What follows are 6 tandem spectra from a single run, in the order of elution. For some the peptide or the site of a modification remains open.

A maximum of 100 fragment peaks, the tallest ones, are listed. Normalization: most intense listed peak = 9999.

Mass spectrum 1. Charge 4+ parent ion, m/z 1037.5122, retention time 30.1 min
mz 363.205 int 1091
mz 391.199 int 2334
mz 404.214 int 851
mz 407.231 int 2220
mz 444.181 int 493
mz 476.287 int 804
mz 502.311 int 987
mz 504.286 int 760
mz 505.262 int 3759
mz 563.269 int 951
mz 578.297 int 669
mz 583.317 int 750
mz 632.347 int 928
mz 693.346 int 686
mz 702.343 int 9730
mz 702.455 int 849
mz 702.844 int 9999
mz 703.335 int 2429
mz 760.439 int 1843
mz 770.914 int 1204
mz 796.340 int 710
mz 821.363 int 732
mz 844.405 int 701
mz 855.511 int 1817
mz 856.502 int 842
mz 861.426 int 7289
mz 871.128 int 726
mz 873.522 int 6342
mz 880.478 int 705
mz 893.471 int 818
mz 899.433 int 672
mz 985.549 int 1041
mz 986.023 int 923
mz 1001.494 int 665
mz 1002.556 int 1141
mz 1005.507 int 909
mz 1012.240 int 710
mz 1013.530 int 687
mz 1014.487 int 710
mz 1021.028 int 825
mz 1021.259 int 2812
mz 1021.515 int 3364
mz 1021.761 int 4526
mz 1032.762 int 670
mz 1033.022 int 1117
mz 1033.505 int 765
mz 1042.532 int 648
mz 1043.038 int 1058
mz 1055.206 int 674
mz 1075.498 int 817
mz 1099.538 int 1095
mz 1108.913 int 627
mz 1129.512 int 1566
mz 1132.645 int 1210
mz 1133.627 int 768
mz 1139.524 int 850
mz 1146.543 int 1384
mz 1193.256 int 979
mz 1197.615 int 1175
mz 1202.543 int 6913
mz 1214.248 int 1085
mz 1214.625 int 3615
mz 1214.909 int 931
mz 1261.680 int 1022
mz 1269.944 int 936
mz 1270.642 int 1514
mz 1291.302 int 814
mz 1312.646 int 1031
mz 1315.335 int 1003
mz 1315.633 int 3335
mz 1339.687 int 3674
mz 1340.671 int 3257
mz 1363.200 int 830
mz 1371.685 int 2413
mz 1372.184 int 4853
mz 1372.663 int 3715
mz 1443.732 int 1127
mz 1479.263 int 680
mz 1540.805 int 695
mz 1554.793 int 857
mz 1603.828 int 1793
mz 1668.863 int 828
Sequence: ATSVVRYLIEEGGIDRTM[+15.9949]ISAGGYADTRPVESNDTEAGK with an M+2 precursor
Probability correct: 60%
Other contenders: something unlisted (40%)
What each peak is: 404.214: y4, 505.262: y5, 821.363: y8, 1146.543: y11, 702.343: y13^2, 1132.645: b10, 1261.680: b11, 1603.828: b15, 880.478: b16^2, 1371.685: b26^2, 1214.248: b34^3, 1129.512: y11-17, 693.346: y13-18^2, 1032.762: parent-17^4, 702.844: y13^2 M+1, 1372.184: b26^2 M+1

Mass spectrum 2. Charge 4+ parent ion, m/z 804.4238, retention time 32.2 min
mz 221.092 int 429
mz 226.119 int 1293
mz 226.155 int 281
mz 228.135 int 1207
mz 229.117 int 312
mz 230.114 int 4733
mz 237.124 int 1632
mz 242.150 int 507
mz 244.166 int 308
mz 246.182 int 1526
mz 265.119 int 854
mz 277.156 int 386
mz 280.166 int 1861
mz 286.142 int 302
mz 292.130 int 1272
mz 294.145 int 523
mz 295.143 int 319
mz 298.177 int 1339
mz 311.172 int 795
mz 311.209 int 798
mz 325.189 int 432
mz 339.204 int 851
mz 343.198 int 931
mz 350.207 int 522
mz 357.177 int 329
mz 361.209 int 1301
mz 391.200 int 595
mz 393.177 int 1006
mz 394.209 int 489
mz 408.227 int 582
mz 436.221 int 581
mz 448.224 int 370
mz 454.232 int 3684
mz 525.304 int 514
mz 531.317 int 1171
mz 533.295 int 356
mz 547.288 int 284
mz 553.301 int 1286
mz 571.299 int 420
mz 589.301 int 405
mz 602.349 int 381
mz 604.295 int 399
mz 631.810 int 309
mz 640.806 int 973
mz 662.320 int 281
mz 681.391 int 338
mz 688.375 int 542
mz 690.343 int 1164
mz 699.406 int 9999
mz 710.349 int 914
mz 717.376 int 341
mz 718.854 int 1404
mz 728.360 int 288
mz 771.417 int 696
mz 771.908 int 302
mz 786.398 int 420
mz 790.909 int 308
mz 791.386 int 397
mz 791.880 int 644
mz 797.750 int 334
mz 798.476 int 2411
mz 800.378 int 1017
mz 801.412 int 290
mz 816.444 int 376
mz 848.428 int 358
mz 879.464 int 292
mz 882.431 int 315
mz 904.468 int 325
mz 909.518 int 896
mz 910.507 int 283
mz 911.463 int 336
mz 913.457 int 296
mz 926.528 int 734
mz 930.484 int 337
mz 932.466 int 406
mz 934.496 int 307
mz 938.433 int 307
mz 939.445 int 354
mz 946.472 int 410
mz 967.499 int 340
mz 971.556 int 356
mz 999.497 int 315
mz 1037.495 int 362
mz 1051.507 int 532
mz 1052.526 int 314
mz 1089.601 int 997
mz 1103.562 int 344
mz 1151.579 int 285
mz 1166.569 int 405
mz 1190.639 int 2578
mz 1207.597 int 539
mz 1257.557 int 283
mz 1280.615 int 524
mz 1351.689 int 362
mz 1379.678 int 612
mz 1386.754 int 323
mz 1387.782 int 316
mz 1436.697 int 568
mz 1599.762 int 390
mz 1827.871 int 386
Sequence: TQIQGRTM[+15.9949]SFNVGYINPVTYQVPAGIDVK with an M+2 precursor
Probability correct: 80%
Other contenders: TQIQGRTM[+15.9949]SFNVGYIN[+0.9840]PVTYQVPAGIDVK with an M+1 precursor (20%)
Protein: Large ribosomal subunit protein uL6 (rplF, A0A0K2G9V7) | Protein positions: 96-124
What each peak is (top candidate): 246.182: y2, 361.209: y3, 531.317: y5, 602.349: y6, 699.406: y7, 350.207: y7^2, 798.476: y8, 926.528: y9, 1089.601: y10, 1190.639: y11, 1386.754: y13, 230.114: b2, 343.198: b3, 932.466: b8, 1166.569: b10, 1280.615: b11, 640.806: b11^2, 1379.678: b12, 690.343: b12^2, 1436.697: b13, 718.854: b13^2, 1599.762: b14, 800.378: b14^2, 681.391: y7-18, 909.518: y9-17, 325.189: b3-18, 454.232: b4-17, 631.810: b11-18^2, 710.349: b13-17^2, 791.386: b14-18^2, 791.880: b14-17^2, 904.468: a8, 1351.689: a12, 221.092: GY internal, 226.119: PAG internal, 228.135: IN internal, 229.117: ID internal, 237.124: TY-28 internal, 242.150: QI internal, 265.119: TY internal, 277.156: YI internal, 280.166: PVT-18 internal, 286.142: GID internal, 292.130: YQ internal, 298.177: PVT internal, 311.172: NPV internal, 339.204: PAGI internal, 357.177: AGID internal, 391.200: YIN internal, 393.177: TYQ internal, 553.301: PAGIDV internal, 589.301: PVTYQ internal

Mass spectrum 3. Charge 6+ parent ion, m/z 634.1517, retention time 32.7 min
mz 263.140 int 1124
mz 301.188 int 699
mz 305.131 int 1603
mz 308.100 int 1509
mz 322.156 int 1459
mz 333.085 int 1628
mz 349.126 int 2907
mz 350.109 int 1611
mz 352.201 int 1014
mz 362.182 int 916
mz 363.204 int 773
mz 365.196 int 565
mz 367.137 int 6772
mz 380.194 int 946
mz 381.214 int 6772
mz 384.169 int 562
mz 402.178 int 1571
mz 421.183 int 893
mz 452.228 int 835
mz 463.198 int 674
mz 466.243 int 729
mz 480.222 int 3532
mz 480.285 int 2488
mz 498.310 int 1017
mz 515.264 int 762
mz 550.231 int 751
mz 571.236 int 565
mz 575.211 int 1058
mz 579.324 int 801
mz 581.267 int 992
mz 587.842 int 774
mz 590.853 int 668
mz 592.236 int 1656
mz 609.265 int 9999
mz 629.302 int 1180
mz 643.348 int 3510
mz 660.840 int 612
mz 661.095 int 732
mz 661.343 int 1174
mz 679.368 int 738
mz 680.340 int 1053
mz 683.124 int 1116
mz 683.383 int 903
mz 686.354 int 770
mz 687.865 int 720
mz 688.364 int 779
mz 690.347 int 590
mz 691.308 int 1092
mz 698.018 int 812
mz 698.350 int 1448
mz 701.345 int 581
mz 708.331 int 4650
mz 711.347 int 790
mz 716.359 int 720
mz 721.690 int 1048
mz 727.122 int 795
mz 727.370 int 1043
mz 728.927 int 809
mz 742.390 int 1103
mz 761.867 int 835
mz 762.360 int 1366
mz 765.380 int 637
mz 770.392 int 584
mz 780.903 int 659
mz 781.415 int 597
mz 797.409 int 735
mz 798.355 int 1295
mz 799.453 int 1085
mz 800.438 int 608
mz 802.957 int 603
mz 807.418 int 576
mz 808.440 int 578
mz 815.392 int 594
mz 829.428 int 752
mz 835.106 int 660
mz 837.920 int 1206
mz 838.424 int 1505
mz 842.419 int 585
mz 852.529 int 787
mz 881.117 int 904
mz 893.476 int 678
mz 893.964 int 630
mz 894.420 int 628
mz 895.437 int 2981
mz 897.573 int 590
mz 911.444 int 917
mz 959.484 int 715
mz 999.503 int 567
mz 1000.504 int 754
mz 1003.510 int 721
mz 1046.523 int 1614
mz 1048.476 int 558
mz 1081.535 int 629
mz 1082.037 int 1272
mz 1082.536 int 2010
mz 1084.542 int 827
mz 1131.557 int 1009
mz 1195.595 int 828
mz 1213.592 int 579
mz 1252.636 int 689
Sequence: NDHIEVWYTHLNLASSKDNWYRGAQGVYVFSK with an M+2 precursor
Probability correct: 85%
Other contenders: NDHIEVWYTHLN[+0.9840]LASSKDNWYRGAQGVYVFSK with an M+1 precursor (10%)
PTMs: none | Formula: C174H249N47O50 | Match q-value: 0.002 | Protein: Alginate export domain-containing protein (NITMOv2_4425, A0A0K2GIM6) | Protein positions: 476-507 | Order taken from the database: N1-H3, Y8-H10, Y21-V27, F30-K32
What each peak is (top candidate): 381.214: y3, 480.285: y4, 643.348: y5, 687.865: y12^2, 780.903: y13^2, 837.920: y14^2, 895.437: y15^2, 959.484: y16^2, 1046.523: y18^2, 698.018: y18^3, 1082.037: y19^2, 721.690: y19^3, 1195.595: y21^2, 797.409: y21^3, 835.106: y22^3, 367.137: b3, 480.222: b4, 609.265: b5, 305.131: b5^2, 708.331: b6, 894.420: b7, 761.867: b12^2, 363.204: y3-18, 781.415: y7-18, 349.126: b3-18, 350.109: b3-17, 463.198: b4-17, 592.236: b5-17, 691.308: b6-17, 452.228: a4, 581.267: a5, 680.340: a6, 263.140: VY internal, 352.201: THL internal, 362.182: HIE-18 internal, 365.196: HLN internal, 380.194: HIE internal, 384.169: YTH-18 internal, 402.178: YTH internal, 466.243: THLN internal, 515.264: YTHL internal, 688.364: y12^2 M+1, 698.350: y18^3 M+1, 838.424: y14^2 M+1, 1082.536: y19^2 M+1

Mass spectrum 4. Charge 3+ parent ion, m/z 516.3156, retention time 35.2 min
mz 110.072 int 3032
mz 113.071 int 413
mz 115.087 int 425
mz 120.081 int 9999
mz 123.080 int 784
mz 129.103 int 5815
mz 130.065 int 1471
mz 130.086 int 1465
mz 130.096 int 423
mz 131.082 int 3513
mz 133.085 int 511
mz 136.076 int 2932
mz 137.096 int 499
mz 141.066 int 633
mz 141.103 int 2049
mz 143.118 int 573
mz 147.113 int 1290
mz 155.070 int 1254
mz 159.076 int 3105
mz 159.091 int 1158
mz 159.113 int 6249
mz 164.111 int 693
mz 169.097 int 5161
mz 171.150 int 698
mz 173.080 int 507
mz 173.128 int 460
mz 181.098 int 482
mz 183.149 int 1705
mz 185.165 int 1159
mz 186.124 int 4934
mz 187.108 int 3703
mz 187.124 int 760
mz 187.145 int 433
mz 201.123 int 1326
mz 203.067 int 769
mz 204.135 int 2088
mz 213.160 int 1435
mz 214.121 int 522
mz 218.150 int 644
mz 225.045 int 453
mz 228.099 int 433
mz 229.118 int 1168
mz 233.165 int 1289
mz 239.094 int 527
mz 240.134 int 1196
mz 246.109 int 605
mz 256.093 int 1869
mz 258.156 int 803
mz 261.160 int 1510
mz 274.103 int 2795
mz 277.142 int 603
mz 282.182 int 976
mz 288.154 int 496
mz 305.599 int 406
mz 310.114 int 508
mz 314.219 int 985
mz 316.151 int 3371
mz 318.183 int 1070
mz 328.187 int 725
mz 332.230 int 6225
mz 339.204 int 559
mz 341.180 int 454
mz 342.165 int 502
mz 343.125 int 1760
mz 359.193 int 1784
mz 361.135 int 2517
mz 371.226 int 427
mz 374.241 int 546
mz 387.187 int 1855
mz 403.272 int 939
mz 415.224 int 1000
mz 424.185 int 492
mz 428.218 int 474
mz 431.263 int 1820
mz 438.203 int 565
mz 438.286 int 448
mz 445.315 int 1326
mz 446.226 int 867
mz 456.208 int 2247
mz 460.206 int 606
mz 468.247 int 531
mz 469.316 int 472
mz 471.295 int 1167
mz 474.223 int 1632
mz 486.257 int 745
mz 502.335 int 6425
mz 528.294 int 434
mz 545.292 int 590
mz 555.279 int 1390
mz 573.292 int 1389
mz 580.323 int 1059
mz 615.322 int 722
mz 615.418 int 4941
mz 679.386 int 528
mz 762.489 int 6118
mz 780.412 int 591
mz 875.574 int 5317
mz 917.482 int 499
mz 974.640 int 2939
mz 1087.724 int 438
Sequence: VSASDLVLFLGLK[+57.0215]K
Probability correct: 75%
Other contenders: something unlisted (25%)
What each peak is: 147.113: y1, 332.230: y2, 445.315: y3, 502.335: y4, 615.418: y5, 762.489: y6, 875.574: y7, 438.286: y7^2, 974.640: y8, 1087.724: y9, 187.108: b2, 460.206: b5, 573.292: b6, 129.103: y1-18, 130.086: y1-17, 314.219: y2-18, 169.097: b2-18, 240.134: b3-18, 555.279: b6-18, 159.113: a2, 545.292: a6, 131.082: SA-28 internal, 141.066: SA-18 internal, 159.076: SA internal, 185.165: LV-28 internal, 201.123: DL-28 internal, 203.067: SD internal, 213.160: LV internal, 228.099: SAS-18 internal, 229.118: DL internal, 233.165: LF-28 internal, 246.109: SAS internal, 256.093: ASD-18 internal, 261.160: LF internal, 274.103: ASD internal, 316.151: SDL internal, 318.183: FLG internal, 328.187: DLV internal, 361.135: SASD internal, 374.241: LFL internal, 387.187: ASDL internal, 431.263: LFLG internal, 469.316: LGLK[+57.0215] internal, 120.081: Imm-F

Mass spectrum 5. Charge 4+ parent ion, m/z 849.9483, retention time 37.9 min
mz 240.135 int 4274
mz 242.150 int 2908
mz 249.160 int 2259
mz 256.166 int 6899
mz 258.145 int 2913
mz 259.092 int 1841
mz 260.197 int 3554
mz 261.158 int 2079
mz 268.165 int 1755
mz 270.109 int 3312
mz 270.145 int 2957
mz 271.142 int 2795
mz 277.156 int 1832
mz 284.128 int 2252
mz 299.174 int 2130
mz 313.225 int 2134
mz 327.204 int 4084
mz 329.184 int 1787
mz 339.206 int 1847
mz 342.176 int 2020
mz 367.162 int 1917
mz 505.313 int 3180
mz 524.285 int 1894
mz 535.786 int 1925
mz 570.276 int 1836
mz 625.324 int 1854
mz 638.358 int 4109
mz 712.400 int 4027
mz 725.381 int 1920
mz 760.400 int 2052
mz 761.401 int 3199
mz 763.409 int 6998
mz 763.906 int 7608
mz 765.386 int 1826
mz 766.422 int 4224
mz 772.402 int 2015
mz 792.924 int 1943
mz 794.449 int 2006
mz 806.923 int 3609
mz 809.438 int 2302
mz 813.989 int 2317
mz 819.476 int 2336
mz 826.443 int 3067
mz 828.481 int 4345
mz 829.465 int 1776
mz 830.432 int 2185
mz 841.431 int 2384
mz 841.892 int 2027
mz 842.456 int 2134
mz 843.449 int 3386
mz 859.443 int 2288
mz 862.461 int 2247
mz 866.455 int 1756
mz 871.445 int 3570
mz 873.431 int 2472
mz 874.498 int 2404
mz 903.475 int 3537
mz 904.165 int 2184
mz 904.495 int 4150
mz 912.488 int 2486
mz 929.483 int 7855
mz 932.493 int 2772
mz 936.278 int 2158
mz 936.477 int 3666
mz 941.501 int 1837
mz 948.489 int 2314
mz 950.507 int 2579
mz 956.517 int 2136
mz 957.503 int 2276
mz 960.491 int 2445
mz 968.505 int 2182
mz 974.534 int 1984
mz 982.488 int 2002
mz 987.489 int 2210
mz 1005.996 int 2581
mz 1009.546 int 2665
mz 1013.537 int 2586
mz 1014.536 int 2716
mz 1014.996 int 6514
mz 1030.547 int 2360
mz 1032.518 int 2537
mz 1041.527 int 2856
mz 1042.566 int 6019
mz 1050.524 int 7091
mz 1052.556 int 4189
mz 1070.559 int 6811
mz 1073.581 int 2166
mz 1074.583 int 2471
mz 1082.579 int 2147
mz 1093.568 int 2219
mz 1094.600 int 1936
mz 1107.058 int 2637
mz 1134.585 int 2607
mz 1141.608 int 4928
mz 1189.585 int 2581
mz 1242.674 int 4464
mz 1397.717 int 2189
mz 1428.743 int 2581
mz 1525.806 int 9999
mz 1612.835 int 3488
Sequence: ALAAGASAVMLGGLLAGTEESPGETVLYQARTYK with an M+1 precursor
Probability correct: 99%
Other contenders: none in contention
PTMs: none | Formula: C149H243N39O49S | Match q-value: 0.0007 | Protein: Inosine-5'-monophosphate dehydrogenase (guaB, A0A0K2G9X3) | Protein positions: 349-382 | Order taken from the database: A1-A3, G5-V9, G17-E19, G23-E24, T25-V26, A30-K34
What each peak is: 638.358: y5, 766.422: y6, 929.483: y7, 1042.566: y8, 1242.674: y10, 1428.743: y12, 1525.806: y13, 763.409: y13^2, 1612.835: y14, 806.923: y14^2, 871.445: y15^2, 1014.996: y18^2, 1050.524: y19^2, 1107.058: y20^2, 256.166: b3, 327.204: b4, 712.400: b9, 843.449: b10, 956.517: b11, 1013.537: b12, 1070.559: b13, 1005.996: y18-18^2, 1041.527: y19-18^2, 524.285: b7-18, 1052.556: b13-18, 240.135: SAV-18 internal, 242.150: LAG internal, 258.145: SAV internal, 271.142: AAGA internal, 329.184: ASAV internal, 763.906: y13^2 M+1, 1014.536: b12 M+1

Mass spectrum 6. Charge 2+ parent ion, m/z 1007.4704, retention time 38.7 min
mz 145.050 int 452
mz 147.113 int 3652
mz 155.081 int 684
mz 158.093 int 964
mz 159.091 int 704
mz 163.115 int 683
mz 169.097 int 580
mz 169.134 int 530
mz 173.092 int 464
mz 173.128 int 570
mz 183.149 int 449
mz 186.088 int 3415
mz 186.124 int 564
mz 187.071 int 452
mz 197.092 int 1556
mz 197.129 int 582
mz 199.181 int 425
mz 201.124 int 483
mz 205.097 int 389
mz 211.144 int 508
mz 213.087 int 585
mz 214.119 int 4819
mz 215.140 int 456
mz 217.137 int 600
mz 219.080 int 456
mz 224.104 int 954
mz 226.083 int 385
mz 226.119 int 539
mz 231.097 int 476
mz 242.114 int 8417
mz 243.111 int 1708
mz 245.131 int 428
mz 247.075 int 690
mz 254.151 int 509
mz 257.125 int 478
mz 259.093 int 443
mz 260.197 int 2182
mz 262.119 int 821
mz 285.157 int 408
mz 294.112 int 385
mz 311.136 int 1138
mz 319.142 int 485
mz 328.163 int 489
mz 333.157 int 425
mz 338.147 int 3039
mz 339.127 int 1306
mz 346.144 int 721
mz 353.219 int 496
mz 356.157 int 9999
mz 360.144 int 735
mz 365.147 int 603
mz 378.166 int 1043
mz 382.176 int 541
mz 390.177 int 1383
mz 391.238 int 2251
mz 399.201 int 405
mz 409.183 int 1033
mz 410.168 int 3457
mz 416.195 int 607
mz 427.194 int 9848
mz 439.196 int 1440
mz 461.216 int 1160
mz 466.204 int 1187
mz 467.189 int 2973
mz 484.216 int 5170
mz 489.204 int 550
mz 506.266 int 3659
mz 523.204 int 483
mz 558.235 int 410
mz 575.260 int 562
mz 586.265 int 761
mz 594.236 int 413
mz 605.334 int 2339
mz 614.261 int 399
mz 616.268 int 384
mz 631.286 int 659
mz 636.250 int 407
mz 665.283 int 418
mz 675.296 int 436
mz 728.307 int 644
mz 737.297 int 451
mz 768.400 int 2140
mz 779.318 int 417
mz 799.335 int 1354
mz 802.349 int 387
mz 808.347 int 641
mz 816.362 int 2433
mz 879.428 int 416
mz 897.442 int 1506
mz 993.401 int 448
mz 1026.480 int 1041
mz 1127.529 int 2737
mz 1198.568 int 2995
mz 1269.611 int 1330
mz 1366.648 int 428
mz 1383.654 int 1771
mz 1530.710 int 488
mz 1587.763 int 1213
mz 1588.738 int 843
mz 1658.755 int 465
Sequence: no peptide assigned

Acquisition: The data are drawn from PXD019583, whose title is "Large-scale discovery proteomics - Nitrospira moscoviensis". The sample was obtained from Nitrospira moscoviensis. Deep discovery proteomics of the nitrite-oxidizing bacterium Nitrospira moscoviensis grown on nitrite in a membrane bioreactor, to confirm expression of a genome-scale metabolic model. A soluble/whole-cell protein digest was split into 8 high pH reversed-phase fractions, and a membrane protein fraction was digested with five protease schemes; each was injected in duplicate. Sample conditions: strain: M-1; genome: NZ_CP011801.1; material: cells; medium: NOB mineral salts medium with nitrite; setting: membrane bioreactor, steady state; extract: membrane protein fraction (DDM solubilised). enzyme=trypsin. MS used: Q Exactive.